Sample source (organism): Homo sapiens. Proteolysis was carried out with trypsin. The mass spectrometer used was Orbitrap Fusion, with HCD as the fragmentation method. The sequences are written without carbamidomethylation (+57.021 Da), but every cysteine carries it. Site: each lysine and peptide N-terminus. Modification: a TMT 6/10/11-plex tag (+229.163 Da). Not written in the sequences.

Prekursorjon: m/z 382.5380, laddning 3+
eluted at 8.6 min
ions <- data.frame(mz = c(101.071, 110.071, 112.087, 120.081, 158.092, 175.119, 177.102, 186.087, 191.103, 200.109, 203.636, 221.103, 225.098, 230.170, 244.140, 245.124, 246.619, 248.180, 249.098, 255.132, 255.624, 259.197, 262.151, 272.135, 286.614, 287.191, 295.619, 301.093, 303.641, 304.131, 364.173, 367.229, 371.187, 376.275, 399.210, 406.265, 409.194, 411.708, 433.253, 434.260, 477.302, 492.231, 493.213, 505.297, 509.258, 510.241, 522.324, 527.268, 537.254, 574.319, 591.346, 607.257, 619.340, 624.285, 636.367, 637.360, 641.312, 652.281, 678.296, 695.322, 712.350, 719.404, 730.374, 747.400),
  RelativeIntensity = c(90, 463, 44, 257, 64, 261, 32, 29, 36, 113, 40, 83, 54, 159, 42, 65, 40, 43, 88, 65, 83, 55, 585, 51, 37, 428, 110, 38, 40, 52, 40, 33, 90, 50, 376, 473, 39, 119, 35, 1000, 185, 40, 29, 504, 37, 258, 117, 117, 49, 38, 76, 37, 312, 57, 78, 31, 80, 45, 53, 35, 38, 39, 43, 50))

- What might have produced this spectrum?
  GFANQHSR
Certainty: high

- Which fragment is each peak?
    101.071 Imm-Q
  110.071 Imm-H
  112.087 Imm-R-NH3
  120.081 Imm-F
  158.092 y1-NH3
  175.119 y1
  186.087 internal-AN
  191.103 y3-H2O++
  200.109 y3++
  225.098 internal-HS
  230.170 intact tag
  244.140 y2-H2O
  245.124 y2-NH3
  255.132 y4-H2O++
  255.624 y4-NH3++
  259.197 a1
  262.151 y2
  287.191 b1
  399.210 y3
  406.265 a2
  434.260 b2
  477.302 a3
  505.297 b3
  509.258 y4-H2O
  510.241 y4-NH3
  527.268 y4
  591.346 a4
  619.340 b4
  624.285 y5-NH3
  641.312 y5
  695.322 y6-NH3
  712.350 y6
  719.404 a5
  730.374 b5-NH3
  747.400 b5